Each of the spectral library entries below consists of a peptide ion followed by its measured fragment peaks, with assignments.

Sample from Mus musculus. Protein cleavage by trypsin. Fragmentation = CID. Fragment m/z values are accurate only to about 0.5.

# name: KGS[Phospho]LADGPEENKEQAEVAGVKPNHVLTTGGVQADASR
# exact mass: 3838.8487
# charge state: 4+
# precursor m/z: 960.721
554.44	4.3 <b6-H3PO4>
632.48	3.1
647.40	8.6 <y6>
652.37	9.7 <b6>
653.38	5.3 <b6 isotope>
733.93	3.5
747.52	3.7
755.33	5.8
790.64	3.7
803.58	11.1 <y8>
804.63	3.7 <y8 isotope>
817.96	5.1
823.67	5.9
828.25	5.2
838.62	3.3
847.79	12.9
850.96	12.0
856.86	18.1
860.49	16.0 <y9>
861.62	3.6 <y9 isotope>
874.45	6.5
876.25	3.7
880.45	5.3
882.54	6.4
883.57	5.1
885.75	4.0
888.92	14.4
889.61	29.2
894.42	14.7 <b26-H3PO4+++>
895.41	3.5
896.94	7.6
902.64	18.1
903.42	7.0
904.08	3.9
911.58	48.0
912.57	19.2
917.65	4.4
918.56	7.1
919.65	4.2
920.45	5.5
921.74	7.1
922.59	4.6
926.71	10.5
927.48	39.2
928.19	11.0 <b27-H3PO4+++>
929.10	8.0
932.21	34.3 <b17++>
933.28	5.0
936.15	24.3
936.76	100.0
937.87	3.7
941.55	6.6
943.54	3.9
944.41	5.3
945.36	6.6
946.55	4.8
947.63	4.6
949.91	7.7
951.65	11.0
952.74	5.6
980.91	11.3
988.57	7.1
989.68	14.3 <y20++>
990.61	6.4
994.87	7.4
997.25	7.9
1007.63	5.0
1013.93	5.3
1023.35	3.1
1032.51	13.4 <b30+++>
1033.35	5.9
1039.94	3.4
1044.79	5.1
1045.71	7.9
1057.64	3.3
1062.55	16.7 <y11>
1063.79	42.8 <y31+++>
1064.72	18.3
1065.45	6.9
1066.34	4.9
1075.59	7.3
1095.97	4.2
1102.72	3.9
1103.85	9.2 <y22++>
1108.16	7.9
1109.45	6.9
1138.95	3.5
1157.94	4.9
1170.69	7.1
1175.71	24.0 <y12>
1176.61	15.4 <y12 isotope>
1177.64	5.7
1178.55	5.8 <b11>
1181.03	4.1
1187.27	4.4
1203.69	3.1
1223.10	3.6
1229.46	3.6
1268.10	3.4
1333.30	3.3
//
Reliability: high

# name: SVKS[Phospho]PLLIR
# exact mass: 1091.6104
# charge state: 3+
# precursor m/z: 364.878
159.16	7.6 <a2>
175.42	1.2
187.10	5.1 <b2>
228.20	1.1
242.04	1.6
278.77	1.1
283.75	5.8
284.67	1.5
288.07	8.4 <y2>
288.84	5.7
290.04	1.5
297.55	3.2
298.23	2.7
306.45	3.1 <y5++>
320.23	1.3
321.46	1.4
323.08	1.5
323.74	2.0
326.79	2.5
332.10	25.7 <precursor-H3PO4+++>
332.74	96.4
337.53	4.5
340.89	2.3 <y6-H3PO4++>
346.52	17.0 <b6++>
347.18	7.2
348.22	1.0
354.22	7.3 <b7-H3PO4++>
355.21	3.5
356.15	3.2
389.18	5.4
389.79	2.7 <y6++>
394.23	3.0
401.29	41.6 <y3>
402.26	9.3 <y3 isotope>
403.36	8.8
404.58	5.0
405.31	3.0
453.94	100.0 <y7++>
454.84	5.9
478.38	1.1
503.45	2.1 <y8++>
506.43	1.2
594.55	1.5
692.48	3.5 <b6>
693.33	1.2 <b6 isotope>
//
Reliability: high

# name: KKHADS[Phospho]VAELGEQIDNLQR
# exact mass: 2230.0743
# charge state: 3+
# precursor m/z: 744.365
523.98	7.1
530.50	6.2
531.52	10.1 <b10-H3PO4++>
553.91	3.1
560.12	4.9
580.47	15.9 <b10++ or b5>
581.48	4.2
583.07	4.6
603.91	4.1
608.97	8.1 <b11++>
610.08	3.6
624.57	7.7
625.33	3.1
645.29	16.6 <y5>
646.49	6.8 <y5 isotope>
647.61	3.6
649.54	4.1
653.14	4.2
654.13	3.1
658.24	3.6
659.01	4.7
659.66	5.9
663.20	3.9
668.46	5.1
673.53	13.9 <b12++>
674.40	6.5
679.85	3.8
684.51	5.3
685.18	5.2
685.96	3.9
687.14	3.7
688.61	23.9 <b13-H3PO4++>
690.99	17.7
692.35	5.9
693.89	5.0
695.16	14.6
696.13	16.8
696.82	4.9
698.70	4.5
700.81	5.7
702.04	3.1
704.61	5.5
705.39	9.6
706.09	16.0
706.74	28.6
708.69	6.6
709.72	3.3
711.12	15.7
712.05	100.0 <precursor-H3PO4+++>
712.88	17.1
715.38	14.5
716.21	7.2
716.84	4.0
718.38	3.7
719.46	8.9
720.07	27.3
723.79	8.1
724.88	7.2
726.45	6.0
727.34	5.6
728.63	10.2
729.58	4.6
731.75	5.2
732.84	13.0
733.79	4.6
735.05	12.5
735.81	6.7
736.55	5.6
758.42	11.5 <y6>
759.42	6.0 <y6 isotope>
794.03	29.9 <b14++>
794.98	6.9
819.73	3.2
826.68	3.6
849.24	3.2
851.67	6.5
852.65	3.3
858.51	3.4
879.12	3.6
882.15	5.0
886.54	9.4 <y7>
887.50	4.2 <y7 isotope>
899.93	4.4
908.78	7.0
913.81	3.1
914.65	4.3
916.03	4.1
934.16	79.6
935.22	3.1
939.13	3.8
965.22	11.6 <b17++>
977.55	4.1
980.67	4.3
998.57	4.4
1015.60	6.2 <y8>
1019.74	3.2
1029.10	22.4 <b18++>
1046.46	3.4 <b9>
1072.67	6.6
1073.54	9.0
//
Reliability: high